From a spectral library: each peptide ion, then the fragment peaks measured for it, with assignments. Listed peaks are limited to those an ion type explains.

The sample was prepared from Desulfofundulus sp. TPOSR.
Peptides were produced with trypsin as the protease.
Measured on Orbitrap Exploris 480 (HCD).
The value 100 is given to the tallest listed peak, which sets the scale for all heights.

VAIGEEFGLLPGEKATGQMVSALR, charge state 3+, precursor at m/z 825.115
#1 722.887=100 "y14(2+)"
#2 1095.575=68 "y21(2+)"
#3 779.431=38 "y15(2+)"
#4 864.487=36 "y17(2+)"
#5 171.113=35 "b2"
#6 938.019=34 "y18(2+)"
#7 1444.763=34 "y14"
#8 1002.536=27 "y19(2+)"
#9 1067.557=18 "y20(2+) iso1"
#10 143.119=18 "a2"
#11 746.374=14 "b7"
#12 1033.552=14 "y10"
#13 412.221=12 "internal PGEK"
#14 1067.052=12 "y20(2+)"
#15 120.082=11 "Imm-F"
#16 1086.572=10 "y21-H2O(2+)"
#17 835.956=10 "y16(2+)"
#18 1152.122=9 "y22(2+)"
#19 962.518=8 "y9"
#20 175.121=8 "y1"
#21 861.469=8 "y8"
#22 770.423=8 "y15-H2O(2+)"
#23 803.412=8 "b8"
#24 102.056=7 "Imm-E"
#25 341.221=6 "b4"
#26 187.073=6 "internal GE"
#27 284.126=6 "internal PGE"
Confidence: high, 99%